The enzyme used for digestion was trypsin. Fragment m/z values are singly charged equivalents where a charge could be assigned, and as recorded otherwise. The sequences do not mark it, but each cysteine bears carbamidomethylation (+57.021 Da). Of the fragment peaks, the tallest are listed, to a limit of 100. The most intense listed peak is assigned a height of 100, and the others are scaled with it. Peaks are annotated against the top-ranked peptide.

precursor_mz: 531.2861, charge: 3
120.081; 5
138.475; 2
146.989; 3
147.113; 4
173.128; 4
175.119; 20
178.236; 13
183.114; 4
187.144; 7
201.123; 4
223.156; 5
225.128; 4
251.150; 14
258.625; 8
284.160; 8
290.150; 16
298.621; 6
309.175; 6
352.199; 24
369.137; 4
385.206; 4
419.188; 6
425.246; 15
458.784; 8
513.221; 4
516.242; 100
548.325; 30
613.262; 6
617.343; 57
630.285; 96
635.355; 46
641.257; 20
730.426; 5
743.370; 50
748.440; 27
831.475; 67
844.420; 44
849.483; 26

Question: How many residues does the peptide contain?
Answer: The peptide is 14 residues long.

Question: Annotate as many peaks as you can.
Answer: 516.24 [y4]; 630.29 [y5]; 831.48 [b8-H2O]; 617.34 [b6-H2O]; 743.37 [y6]; 635.36 [b6]; 844.42 [y7]; 548.33 [b5]; 748.44 [b7]; 849.48 [b8]; 352.20 [b3]; 175.12 [y1]; 290.15 [y2]; 425.25 [b8²⁺]; 251.15 [b2]; 258.63 [y4²⁺]; 284.16 [internal PVS]; 309.18 [b6-H2O²⁺]; 613.26 [y5-NH3]; 419.19 [y3]; 223.16 [a2]; 730.43 [b7-H2O]; 173.13 [internal SL-CO]; 201.12 [internal SL]; 385.21 [internal TPVS]; 183.11 [internal SL-H2O]; 225.13 [b4²⁺]

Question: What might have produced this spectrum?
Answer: {"HITPVSLTLNPEDR": "99%"}

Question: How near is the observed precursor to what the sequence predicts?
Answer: Computed m/z 531.2861, giving -0.1 ppm error.

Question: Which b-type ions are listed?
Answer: b2, b3, b4, b5, b6, b7 and b8.